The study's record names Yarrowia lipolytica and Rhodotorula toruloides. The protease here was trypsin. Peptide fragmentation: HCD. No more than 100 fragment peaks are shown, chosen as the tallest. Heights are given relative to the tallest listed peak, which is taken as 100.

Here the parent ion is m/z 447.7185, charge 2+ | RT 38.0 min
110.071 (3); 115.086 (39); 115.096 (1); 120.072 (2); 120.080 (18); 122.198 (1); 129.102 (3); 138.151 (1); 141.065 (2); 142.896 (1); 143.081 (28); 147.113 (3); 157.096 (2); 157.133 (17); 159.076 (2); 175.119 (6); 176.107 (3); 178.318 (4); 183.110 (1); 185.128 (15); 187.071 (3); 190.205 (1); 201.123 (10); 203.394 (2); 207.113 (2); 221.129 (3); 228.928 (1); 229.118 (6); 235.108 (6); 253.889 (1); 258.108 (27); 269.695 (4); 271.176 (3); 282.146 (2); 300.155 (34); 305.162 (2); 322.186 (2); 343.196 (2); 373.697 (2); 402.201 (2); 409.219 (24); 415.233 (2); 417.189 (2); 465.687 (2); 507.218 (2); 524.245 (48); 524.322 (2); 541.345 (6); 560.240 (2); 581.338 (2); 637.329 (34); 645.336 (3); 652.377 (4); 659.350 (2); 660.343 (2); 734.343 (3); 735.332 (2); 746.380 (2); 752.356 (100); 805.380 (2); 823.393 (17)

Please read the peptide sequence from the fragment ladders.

The uncharged mass of the precursor at m/z 447.7185 (2+) is 893.422 Da.

y ladder from the C-terminus, baseline water + proton = 19.018:
y1 175.119: +156.101 = R
y2 322.186: +147.067 = F
y3 409.219: +87.033 = S
y4 524.245: +115.026 = D
y5 637.329: +113.084 = L/I
y6 752.356: +115.027 = D
y7 823.393: +71.037 = A
Remaining mass between the last y ion and MH+: 71.04 = A

b ions read from the N-terminal end; the starting point is a proton (1.007):
b2 143.081: +142.074 = possibly A + A
b3 258.108: +115.027 = D

The peptide assignment is AADLDSFR, for which the calculated mass is 893.424 Da. The masses do not tell L from I, so that choice is not read from the ladders.

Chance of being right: 99%
Explained peaks: y1 at 175.12, y2 at 322.19, y3 at 409.22, y4 at 524.25, y5 at 637.33, y6 at 752.36, y7 at 823.39, b2 at 143.08, b3 at 258.11, y2-NH3 at 305.16, y4-NH3 at 507.22, y6-H2O at 734.34, y6-NH3 at 735.33, y7-H2O at 805.38, a2 at 115.09, internal AD-CO at 159.08, internal AD at 187.07, internal DL-CO at 201.12, internal SF-CO at 207.11, internal DL at 229.12, internal SF at 235.11, internal ADL at 300.16, F immonium at 120.08